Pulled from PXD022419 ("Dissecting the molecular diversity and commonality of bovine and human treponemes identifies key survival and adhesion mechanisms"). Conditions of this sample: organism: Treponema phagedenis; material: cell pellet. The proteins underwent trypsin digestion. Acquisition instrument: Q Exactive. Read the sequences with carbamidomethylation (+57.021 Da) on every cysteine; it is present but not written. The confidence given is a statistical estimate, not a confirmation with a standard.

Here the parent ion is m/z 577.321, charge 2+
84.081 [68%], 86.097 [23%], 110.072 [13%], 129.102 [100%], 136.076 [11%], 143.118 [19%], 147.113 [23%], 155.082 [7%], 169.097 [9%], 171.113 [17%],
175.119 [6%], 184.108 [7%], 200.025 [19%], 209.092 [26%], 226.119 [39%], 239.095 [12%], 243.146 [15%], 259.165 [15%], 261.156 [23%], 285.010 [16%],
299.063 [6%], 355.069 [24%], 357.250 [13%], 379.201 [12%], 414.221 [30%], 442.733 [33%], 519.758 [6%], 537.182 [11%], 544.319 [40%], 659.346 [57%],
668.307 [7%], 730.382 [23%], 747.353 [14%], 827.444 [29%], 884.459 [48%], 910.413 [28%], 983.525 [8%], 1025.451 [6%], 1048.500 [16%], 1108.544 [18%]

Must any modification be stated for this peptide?
Yes; deamidation on N7.

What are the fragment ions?
175.12 (y1 +R), 544.32 (y5), 659.35 (y6 +N(deam)), 730.38 (y7 +A), 827.44 (y8 +P), 414.22 (y8 2+), 884.46 (y9 +G), 442.73 (y9 2+), 983.53 (y10 +V), 171.11 (b2 +GI), 143.12 (a2), 226.12 (internal GPA), 84.08 (imm K-NH3), 86.10 (imm L/I)

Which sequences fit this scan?
GIVGPAN(deam)GSKPR (0.99)